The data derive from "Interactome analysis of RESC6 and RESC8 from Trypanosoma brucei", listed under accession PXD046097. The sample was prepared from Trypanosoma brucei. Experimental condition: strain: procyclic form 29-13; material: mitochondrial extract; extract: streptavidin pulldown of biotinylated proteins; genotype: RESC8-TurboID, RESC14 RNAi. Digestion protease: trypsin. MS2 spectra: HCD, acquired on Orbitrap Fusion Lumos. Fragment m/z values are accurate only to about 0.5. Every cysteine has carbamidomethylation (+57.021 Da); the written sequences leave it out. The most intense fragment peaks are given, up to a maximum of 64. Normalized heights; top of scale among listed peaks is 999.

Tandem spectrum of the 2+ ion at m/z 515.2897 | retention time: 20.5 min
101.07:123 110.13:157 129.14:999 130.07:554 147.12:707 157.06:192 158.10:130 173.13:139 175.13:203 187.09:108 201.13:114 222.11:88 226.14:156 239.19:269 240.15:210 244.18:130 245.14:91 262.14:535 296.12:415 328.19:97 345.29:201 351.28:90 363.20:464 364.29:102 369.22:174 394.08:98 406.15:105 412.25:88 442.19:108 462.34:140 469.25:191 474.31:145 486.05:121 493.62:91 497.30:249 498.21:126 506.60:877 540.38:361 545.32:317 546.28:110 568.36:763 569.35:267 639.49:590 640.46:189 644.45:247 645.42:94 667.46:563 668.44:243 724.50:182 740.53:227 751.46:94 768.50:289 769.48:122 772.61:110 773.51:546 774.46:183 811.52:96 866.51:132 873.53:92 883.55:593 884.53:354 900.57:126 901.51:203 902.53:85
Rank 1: RPSAGVVTDK
ID confidence: confident
Monoisotopic mass: 1028.5615 Da
Error: +3.3 ppm
Share of listed intensity explained: 51%
Bonds covered: 7 of 9
Species: Trypanosoma brucei
Neutral mass: 1028.565 Da
Order not shown by the fragments: P2-A4
Ions assigned: y1+ (147.12), y2+ (262.14), y3+ (363.20), y4+ (462.34), y9+ (873.53), b4+ (412.25), b5+ (469.25), b6+ (568.36), b7+ (667.46), b8+ (768.50), b9+ (883.55), y2-H2O+ (244.18), b8-NH3+ (751.46), b9-NH3+ (866.51), a1+ (129.14), a2+ (226.14), y7++ or y3-H2O+ (345.29), parent-H2O++ (506.60), y3+ M+1 (364.29), b6+ M+1 (569.35), b7+ M+1 (668.44), b8+ M+1 (769.48), b9+ M+1 (884.53)